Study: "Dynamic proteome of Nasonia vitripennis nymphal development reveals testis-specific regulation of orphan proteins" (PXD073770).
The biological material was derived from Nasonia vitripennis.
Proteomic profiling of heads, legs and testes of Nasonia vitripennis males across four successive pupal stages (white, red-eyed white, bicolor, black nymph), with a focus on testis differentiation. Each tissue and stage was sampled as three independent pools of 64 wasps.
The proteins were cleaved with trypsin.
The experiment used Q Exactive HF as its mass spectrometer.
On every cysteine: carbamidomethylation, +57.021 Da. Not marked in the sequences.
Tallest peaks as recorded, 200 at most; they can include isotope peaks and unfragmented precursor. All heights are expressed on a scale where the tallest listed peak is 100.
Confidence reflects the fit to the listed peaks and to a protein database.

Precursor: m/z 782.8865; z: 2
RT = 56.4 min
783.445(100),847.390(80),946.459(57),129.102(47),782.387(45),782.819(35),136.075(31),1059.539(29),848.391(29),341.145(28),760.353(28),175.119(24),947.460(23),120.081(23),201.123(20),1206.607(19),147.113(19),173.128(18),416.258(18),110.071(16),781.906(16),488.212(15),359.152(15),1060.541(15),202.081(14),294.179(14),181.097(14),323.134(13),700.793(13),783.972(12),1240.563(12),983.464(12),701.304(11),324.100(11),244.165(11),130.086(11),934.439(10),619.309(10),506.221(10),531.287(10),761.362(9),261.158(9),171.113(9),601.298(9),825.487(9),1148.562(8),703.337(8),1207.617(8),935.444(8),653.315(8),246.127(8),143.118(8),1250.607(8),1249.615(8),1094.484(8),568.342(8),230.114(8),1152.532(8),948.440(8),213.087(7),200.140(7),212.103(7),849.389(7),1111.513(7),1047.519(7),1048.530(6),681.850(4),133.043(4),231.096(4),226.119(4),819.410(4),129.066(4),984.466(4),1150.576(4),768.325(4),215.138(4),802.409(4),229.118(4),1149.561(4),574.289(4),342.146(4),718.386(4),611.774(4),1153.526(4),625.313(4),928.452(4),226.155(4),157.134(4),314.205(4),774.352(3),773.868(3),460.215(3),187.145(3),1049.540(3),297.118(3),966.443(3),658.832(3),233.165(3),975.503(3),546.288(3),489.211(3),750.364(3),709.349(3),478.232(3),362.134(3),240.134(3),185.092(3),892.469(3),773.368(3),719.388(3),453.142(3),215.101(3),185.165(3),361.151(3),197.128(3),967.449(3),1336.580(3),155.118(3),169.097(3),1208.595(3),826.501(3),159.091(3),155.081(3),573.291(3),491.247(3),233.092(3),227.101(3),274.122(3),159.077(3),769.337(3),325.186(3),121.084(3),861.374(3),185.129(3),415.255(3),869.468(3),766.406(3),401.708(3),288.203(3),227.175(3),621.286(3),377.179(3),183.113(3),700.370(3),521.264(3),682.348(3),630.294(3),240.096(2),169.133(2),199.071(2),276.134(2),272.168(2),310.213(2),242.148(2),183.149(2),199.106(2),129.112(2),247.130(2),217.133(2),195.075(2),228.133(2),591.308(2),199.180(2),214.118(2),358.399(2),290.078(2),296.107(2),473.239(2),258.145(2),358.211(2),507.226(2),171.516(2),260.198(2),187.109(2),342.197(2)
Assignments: 175.119 (y1); 288.203 (y2); 416.258 (y4); 531.287 (y5); 703.337 (y7); 760.353 (y8); 847.390 (y9); 946.459 (y10); 1059.539 (y11); 1206.607 (y12); 231.096 (b2); 359.152 (b3); 506.221 (b4); 619.309 (b5); 718.386 (b6); 928.452 (y10-H2O); 521.264 (y11-H2O++); 658.832 (y13-H2O++); 709.349 (y14-H2O++); 213.087 (b2-H2O); 341.145 (b3-H2O); 488.212 (b4-H2O); 601.298 (b5-H2O); 700.370 (b6-H2O); 478.232 (a4); 591.308 (a5); 773.868 (precursor-H2O++); 129.066 (int GA); 157.134 (int AI-CO); 169.097 (int VS-H2O); 185.129 (int AI); 187.109 (int VS); 202.081 (int SGG); 212.103 (int TQ-H2O); 230.114 (int TQ); 233.165 (int FL-CO); 242.148 (int GAI); 261.158 (int FL); 276.134 (int QF); 377.179 (int TQF); 120.081 (imm. F); 129.112 (imm. R); 121.084 (imm. F 13C); 342.146 (b3-H2O 13C); 489.211 (b4-H2O 13C); 507.226 (b4 13C); 719.388 (b6 13C); 761.362 (y8 13C); 848.391 (y9 13C); 849.389 (y9 13C2); 947.460 (y10 13C); 1060.541 (y11 13C); 1207.617 (y12 13C)
Likeliest peptide: ETQFLVSGGDDGAIR
Match confidence: confident
Precursor error: +3.5 ppm | Matched intensity: 41% | Protein match: Glutamate-rich WD repeat-containing protein 1 (100117224, A0A7M7QG19) | Order taken from the database: E1-T2, G9-D10, G12-A13